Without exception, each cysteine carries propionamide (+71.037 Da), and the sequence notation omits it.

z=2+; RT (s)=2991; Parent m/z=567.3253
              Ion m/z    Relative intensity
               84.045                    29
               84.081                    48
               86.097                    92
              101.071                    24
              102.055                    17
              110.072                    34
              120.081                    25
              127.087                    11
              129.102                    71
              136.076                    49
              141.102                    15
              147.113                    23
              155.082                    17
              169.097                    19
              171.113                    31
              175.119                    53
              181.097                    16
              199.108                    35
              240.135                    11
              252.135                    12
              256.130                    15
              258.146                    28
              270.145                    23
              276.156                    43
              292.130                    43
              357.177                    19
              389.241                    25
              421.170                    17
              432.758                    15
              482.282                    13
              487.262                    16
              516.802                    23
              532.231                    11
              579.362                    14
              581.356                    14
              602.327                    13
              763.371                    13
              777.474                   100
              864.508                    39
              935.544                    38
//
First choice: TPASPVVHIRG
Confidence in the match: 99%
Mods: none
Formula: C50H84N16O14
Error: +0.7 ppm
Protein match: Heterogeneous nuclear ribonucleoprotein L (HNRNPL, P14866)
Protein's organism: Homo sapiens
Residues whose order the peaks leave open: P5-V6, H8-G11
Annotated peaks: 86.097 = imm. L/I; 110.072 = imm. H; 141.102 = internal PA-CO; 169.097 = internal PA; 171.113 = a2; 181.097 = b2-H2O; 199.108 = b2; 252.135 = b3-H2O; 256.130 = internal PAS; 270.145 = b3; 357.177 = b4; 389.241 = y7++; 432.758 = y8++; 482.282 = y4; 516.802 = y10++; 581.356 = y5; 777.474 = y7; 864.508 = y8; 935.544 = y9

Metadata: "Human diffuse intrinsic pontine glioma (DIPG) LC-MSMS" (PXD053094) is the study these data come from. Biological source: Homo sapiens. Recorded for this sample: material: anti-Flag immunoprecipitate from whole-cell lysate; extract: Flag affinity pull-down, SDS-PAGE gel bands. Proteins were proteolysed with trypsin. The spectra come from Q Exactive HF, and fragmentation was by HCD.